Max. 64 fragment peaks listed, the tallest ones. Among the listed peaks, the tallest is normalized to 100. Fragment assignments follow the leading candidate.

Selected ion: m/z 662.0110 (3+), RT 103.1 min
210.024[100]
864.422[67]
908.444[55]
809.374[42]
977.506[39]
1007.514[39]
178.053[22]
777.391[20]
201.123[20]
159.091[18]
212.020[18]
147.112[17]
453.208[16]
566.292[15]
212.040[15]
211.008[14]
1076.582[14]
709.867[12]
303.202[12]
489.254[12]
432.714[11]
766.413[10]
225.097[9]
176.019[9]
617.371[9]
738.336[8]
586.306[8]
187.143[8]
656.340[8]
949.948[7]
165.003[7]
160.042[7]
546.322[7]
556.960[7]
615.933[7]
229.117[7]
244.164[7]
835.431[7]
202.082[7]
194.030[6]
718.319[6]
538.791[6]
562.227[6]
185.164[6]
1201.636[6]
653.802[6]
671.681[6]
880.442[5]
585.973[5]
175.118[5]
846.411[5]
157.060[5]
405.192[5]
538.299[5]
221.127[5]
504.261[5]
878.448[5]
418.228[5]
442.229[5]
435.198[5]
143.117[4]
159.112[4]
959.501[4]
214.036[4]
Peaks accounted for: 864.42 is y(8), 908.44 is b(9), 809.37 is b(8), 977.51 is y(9), 1007.51 is b(10), 777.39 is y(7), 201.12 is a(2), 147.11 is y(1), 453.21 is b(4), 566.29 is b(5), 1076.58 is y(10), 709.87 is y(14)++, 303.20 is y(3), 489.25 is y(9)++, 432.71 is y(8)++, 766.41 is y(15)++, 225.10 is int SH, 738.34 is b(7), 586.31 is y(17)+++ M+1, 656.34 is precursor-NH3+++, 546.32 is y(5), 556.96 is y(16)+++, 229.12 is b(2), 538.79 is y(10)++, 585.97 is y(17)+++, 846.41 is y(8)-H2O, 405.19 is b(8)++, 538.30 is a(5), 504.26 is b(10)++, 878.45 is y(17)++, 418.23 is y(4), 435.20 is b(4)-H2O, 959.50 is y(9)-H2O
Best match: DLSHIGDAVVISC[Carbamidomethyl]AKDGVK
Reliability: high
PTMs: carbamidomethylation on C13
Monoisotopic mass: 1983.0095 Da
Observed mass: 1983.011 Da
Residues the ladder does not order: D1-L2, G6-D7, C13-A14, G17-V18

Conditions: Organisms in this study: Homo sapiens and Mus musculus. Proteins were digested with trypsin. The measurements were made on Q Exactive.